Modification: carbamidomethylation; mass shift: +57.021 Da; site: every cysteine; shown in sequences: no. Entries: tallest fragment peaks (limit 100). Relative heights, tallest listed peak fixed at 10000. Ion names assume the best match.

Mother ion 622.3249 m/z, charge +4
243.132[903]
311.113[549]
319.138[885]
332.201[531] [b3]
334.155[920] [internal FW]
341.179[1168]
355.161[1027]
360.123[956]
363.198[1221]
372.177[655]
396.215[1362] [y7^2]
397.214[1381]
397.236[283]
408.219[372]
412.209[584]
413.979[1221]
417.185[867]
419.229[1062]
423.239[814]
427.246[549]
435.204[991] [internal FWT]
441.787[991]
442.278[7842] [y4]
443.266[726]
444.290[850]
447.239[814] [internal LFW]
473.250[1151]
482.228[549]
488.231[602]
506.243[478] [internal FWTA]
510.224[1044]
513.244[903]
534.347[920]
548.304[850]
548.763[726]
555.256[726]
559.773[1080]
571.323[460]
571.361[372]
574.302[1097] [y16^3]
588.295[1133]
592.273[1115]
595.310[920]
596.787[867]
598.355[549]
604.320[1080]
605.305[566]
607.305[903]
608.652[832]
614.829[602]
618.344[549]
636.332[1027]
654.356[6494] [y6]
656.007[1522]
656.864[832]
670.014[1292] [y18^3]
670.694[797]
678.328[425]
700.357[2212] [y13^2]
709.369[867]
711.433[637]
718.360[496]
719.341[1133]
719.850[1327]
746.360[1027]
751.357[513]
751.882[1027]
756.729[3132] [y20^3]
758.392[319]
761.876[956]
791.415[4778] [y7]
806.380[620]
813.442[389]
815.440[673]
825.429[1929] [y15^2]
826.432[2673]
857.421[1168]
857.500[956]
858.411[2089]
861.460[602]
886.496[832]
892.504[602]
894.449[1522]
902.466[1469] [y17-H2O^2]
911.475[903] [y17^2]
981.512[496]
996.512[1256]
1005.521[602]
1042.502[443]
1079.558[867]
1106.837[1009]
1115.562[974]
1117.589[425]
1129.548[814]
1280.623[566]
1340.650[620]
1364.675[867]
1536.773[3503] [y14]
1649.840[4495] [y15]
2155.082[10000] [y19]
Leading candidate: AFLFWTALHGDLSHVHPDPAVR [0.99]
Mods: none
Chemical formula: C117H168N32O29
Protein: 3-methylmercaptopropionyl-CoA dehydrogenase (CCNA_00078, A0A0H3C3Q3)
Protein positions: 363-384
Protein's organism: Caulobacter vibrioides
Order not shown by the fragments: A1-F2, G10-V15, P17-D18, P19-R22

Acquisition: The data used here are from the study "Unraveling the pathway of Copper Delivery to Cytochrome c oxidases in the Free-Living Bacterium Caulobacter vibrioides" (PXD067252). The analysed material came from Caulobacter vibrioides NA1000. Experimental condition: strain: NA1000; material: whole cells. Digest: trypsin. Spectra from timsTOF Pro.